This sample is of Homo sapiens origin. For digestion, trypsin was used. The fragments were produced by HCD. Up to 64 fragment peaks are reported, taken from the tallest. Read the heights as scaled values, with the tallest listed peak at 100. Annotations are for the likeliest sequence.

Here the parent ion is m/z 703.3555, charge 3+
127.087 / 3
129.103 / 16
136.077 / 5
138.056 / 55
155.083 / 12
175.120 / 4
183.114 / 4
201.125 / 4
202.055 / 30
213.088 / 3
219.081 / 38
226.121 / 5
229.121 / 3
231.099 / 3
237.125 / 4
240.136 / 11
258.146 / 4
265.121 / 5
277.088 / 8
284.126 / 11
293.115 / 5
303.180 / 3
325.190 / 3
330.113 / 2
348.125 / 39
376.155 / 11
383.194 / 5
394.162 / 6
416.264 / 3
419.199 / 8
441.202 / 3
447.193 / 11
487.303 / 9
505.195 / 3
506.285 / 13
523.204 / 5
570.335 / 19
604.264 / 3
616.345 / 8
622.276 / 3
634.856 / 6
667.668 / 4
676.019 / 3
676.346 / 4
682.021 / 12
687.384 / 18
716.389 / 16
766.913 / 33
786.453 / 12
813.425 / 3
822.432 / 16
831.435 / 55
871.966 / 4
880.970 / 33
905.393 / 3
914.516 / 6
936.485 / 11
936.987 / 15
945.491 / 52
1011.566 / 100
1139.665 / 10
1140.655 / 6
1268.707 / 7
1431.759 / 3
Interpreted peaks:
y1 +R	175.120
y2 +Q	303.180
y3 +L	416.264
y4 +A	487.303
y5 +E	616.345
y6 +A	687.384
y7 +V	786.453
y8 +Q	914.516
y9 +P	1011.566
y9^2	506.285
y10 +K	1139.665
y10^2	570.335
y11 +E	1268.707
y11^2	634.856
y12 +Y	1431.759
y12^2	716.389
y13^2 +T	766.913
y14^2 +E	831.435
y15^2 +V	880.970
y16^2 +E	945.491
b2 +AM[+15.9949]	219.081
b3 +E	348.125
b4 +V	447.193
y14-H2O^2	822.432
y15-H2O^2	871.966
y16-H2O^2	936.485
b2-CH4SO	155.083
b3-CH4SO	284.126
b3-H2O	330.113
b4-CH4SO	383.194
b8-CH4SO	905.393
a4	419.199
prec-CH4SO^3	682.021
int(EV-CO)	201.125
int(ET-H2O)	213.088
int(PQ)	226.121
int(EV)	229.121
int(ET)	231.099
int(TY-CO)	237.125
int(EK-H2O)	240.136
int(EK)	258.146
int(TY)	265.121
int(M[+15.9949]E)	277.088
int(YE)	293.115
int(PQV)	325.190
int(M[+15.9949]EV)	376.155
int(ETY)	394.162
int(ETYE)	523.204
immonium Y	136.077
y16-H2O^2 M+1	936.987
Call: AM[+15.9949]EVETYEKPQVAEALQR
Assignment confidence: 99%
Also possible: none
Modifications: oxidation on M2
Monoisotopic mass: 2107.0256 Da
Intensity explained: 83%
Backbone bonds with an ion: 16 of 17
From protein: Radial spoke head 14 homolog (RSPH14, Q9UHP6)
Protein positions: 318-335
Species: Homo sapiens
Precursor neutral mass: 2107.045 Da